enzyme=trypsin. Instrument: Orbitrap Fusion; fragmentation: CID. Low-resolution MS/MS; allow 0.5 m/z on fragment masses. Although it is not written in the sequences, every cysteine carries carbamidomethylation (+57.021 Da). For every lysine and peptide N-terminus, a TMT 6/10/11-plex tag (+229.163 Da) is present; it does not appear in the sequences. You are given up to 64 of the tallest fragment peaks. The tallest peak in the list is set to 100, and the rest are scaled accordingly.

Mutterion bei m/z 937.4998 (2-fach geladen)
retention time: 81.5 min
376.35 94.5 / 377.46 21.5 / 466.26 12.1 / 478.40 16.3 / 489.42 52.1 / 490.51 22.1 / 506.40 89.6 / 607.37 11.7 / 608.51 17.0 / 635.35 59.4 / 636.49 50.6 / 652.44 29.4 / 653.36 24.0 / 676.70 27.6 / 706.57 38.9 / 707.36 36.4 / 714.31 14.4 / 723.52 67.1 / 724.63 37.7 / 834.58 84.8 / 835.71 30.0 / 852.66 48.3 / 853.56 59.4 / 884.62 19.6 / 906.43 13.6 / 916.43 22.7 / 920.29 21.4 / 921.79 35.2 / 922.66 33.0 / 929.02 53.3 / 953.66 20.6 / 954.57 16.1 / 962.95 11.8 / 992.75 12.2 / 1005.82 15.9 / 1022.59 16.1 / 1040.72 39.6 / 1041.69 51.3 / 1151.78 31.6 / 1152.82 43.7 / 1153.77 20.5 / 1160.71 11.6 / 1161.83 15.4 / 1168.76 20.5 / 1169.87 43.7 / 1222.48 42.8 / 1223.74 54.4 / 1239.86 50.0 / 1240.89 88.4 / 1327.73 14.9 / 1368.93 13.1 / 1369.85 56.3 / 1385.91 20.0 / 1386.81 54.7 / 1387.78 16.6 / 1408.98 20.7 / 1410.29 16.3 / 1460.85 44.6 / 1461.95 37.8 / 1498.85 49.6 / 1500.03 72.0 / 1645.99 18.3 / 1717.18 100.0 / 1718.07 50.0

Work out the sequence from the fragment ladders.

Given a precursor m/z of 937.4998 and a charge of 2+, the neutral mass equals 1872.985 Da.

With water plus a proton (19.018) as the starting point, the y ladder from the C-terminus reads:
y1 376.35: +357.33 = K(+229.16)
y2 489.42: +113.07 = L/I
y3 652.44: +163.02 = Y
y4 723.52: +71.08 = A
y5 852.66: +129.14 = E
y6 953.66: +101.00 = T
y7 1040.72: +87.06 = S
y8 1168.76: +128.04 = Q
y9 1239.86: +71.10 = A
y10 1368.93: +129.07 = E
From the end of the y ladder to the whole peptide (MH+): 505.06 = a gap, perhaps E + F, or E + M(+15.99), or L/I + Y, after taking off the terminal +229.16

The b ladder begins at 1.007 (a proton) and is read from the N-terminus:
b2 506.40: +505.39 = a gap, perhaps E + F, or E + M(+15.99), or L/I + Y, after taking off the terminal +229.16
b3 635.35: +128.95 = E
b4 706.57: +71.22 = A
b5 834.58: +128.01 = Q
b7 1022.59: +188.01 = a gap, perhaps G + M, or S + T
b8 1151.78: +129.19 = E
b(n) 1498.85: +347.07 = an open gap
What is left from the last b ion to MH+ less water: 357.13 = K(+229.16)

Result: [gap 505.39]EAQSTEAYLK, incomplete where a mass is shown. Leu and Ile weigh the same, so both are written L.

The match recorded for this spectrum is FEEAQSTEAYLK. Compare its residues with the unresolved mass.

(tmt)-FE weighs 505.274, for the gap of 505.39.
The whole peptide comes to 1872.987 Da, against 1872.985 measured.

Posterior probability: 0.99
Labelled peaks: y1 at 376.35 | a2 at 478.40 | y2 at 489.42 | y2 isotope at 490.51 | b2 at 506.40 | a3 at 607.37 | b3 at 635.35 | y3 at 652.44 | b4 at 706.57 | y4 at 723.52 | y4 isotope at 724.63 | b5 at 834.58 | b5 isotope at 835.71 | y5 at 852.66 | y6 at 953.66 | y6 isotope at 954.57 | b7 at 1022.59 | y7 at 1040.72 | b8 at 1151.78 | y8 at 1168.76 | y9 at 1239.86 | y10 at 1368.93 | b11 at 1498.85